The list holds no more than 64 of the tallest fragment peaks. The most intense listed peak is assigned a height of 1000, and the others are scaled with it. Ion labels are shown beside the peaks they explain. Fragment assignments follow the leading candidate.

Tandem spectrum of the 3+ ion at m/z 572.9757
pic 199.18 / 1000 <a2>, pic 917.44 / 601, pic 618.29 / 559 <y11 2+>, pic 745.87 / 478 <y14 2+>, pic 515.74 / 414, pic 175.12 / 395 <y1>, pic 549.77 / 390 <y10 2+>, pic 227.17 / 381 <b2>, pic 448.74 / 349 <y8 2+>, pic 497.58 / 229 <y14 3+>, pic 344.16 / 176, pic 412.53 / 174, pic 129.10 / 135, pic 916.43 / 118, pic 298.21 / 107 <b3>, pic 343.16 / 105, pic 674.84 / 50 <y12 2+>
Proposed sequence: LLAALHSDAPQGPRDR, 90%
Precursor error: -0.8 ppm
Backbone bonds with an ion: 7 of 15
Source protein: Z-ring associated protein G (PP_1309, Q88NA3)
Residues: 97-112
Neutral mass: 1715.905 Da
Residues whose order the peaks leave open: S7-D8, A9-D15

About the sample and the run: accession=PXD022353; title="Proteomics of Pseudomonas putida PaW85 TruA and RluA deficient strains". The sample is from Pseudomonas putida KT2440. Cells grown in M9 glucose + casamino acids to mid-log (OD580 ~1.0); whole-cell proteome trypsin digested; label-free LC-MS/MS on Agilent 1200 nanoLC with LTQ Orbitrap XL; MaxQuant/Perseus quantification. Recorded for this sample: strain: PaW85 (KT2440 isogenic); material: whole cells; genotype: rluA deletion; medium: M9 glucose + casamino acids; time: mid-log phase. The digesting enzyme was trypsin. Acquisition was done on LTQ Orbitrap XL.